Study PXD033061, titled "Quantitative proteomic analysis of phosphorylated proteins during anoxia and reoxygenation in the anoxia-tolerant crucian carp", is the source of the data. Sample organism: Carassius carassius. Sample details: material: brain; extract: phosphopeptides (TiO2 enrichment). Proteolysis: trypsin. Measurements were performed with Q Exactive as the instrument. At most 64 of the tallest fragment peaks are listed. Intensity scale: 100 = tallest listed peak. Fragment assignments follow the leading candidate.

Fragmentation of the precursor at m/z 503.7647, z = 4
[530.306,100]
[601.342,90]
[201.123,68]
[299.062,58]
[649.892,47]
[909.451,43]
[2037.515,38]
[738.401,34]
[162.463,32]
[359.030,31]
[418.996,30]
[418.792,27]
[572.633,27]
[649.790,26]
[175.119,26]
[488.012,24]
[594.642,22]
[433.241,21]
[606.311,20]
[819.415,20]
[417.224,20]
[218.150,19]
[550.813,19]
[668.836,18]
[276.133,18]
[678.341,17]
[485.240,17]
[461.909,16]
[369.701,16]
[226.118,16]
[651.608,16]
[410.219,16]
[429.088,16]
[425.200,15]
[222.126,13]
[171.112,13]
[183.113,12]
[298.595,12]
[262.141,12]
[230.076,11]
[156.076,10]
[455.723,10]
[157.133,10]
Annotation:
y1 +R	175.119
y3 +NQ	417.224
y4 +L	530.306
y5 +A	601.342
y6 +H	738.401
y6^2	369.701
y11^2	678.341
Proposed peptide: SKQEALKNDLM[Oxidation]HALNQR, probability 0.90
Mods: oxidation on M11 | Molecular formula: C83H142N28O28S | Calculated mass: 2011.0269 Da | Share of listed intensity explained: 27% | Bond coverage: 6 of 16 | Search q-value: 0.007 | Protein: F-actin-capping protein subunit beta (LOC113039355, A0A6P6IZ38) | Position in protein: 253-269 | Observed mass: 2011.030 Da